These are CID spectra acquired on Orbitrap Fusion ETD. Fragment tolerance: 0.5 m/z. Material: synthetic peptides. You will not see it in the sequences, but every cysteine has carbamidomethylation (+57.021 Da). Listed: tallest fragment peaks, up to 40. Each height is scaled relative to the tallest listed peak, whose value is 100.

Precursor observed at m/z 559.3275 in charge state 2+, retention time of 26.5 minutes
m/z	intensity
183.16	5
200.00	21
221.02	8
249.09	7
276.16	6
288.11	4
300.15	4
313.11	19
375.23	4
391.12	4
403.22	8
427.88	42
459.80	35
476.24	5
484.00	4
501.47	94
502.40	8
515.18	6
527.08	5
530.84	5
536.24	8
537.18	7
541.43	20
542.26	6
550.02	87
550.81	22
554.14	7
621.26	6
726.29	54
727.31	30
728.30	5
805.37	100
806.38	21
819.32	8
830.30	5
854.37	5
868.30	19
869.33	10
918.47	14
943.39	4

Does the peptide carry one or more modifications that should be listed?
None.

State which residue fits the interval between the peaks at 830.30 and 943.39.
The step is 113.09; leucine or isoleucine (L/I) has residue mass 113.08 and matches it.

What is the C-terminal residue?
Arginine, written R.

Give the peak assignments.
| m/z | ion |
|---|---|
| 288.11 | y2 +LR |
| 621.26 | y5 +PHV |
| 805.37 | y7 +PS |
| 403.22 | y7(2+) |
| 918.47 | y8 +L |
| 459.80 | y8(2+) |
| 200.00 | b2 +AQ |
| 313.11 | b3 +L |
| 830.30 | b8 |
| 943.39 | b9 +L |
| 550.02 | parent-H2O(2+) |
| 806.38 | y7 isotope |

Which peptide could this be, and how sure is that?
AQLPSPHVLR
Est. probability: 0.98
Other possibilities: none

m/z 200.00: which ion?
That's b2 at m/z 200.00, in other words the first 2 residues (AQ), charge 1+.